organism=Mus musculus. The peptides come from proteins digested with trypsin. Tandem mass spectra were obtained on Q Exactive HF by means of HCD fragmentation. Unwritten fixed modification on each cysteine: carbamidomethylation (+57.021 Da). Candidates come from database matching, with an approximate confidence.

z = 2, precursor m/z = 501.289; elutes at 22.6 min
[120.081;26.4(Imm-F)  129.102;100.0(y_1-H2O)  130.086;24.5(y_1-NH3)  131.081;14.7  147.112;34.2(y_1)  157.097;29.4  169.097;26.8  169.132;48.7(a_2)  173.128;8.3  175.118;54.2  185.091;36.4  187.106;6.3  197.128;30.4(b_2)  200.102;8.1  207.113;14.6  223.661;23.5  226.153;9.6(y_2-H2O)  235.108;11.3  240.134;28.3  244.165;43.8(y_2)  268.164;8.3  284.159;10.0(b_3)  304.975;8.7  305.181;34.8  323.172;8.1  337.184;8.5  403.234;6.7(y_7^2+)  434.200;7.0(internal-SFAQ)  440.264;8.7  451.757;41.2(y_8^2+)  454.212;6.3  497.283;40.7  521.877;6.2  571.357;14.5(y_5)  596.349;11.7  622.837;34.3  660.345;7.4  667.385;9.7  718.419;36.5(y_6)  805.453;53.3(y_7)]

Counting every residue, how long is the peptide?
The peptide is 9 residues long.

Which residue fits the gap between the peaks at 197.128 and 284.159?
Peak-to-peak difference 87.031; matches serine (S), residue mass 87.032.

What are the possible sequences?
VPSFAQKPK, probability 0.99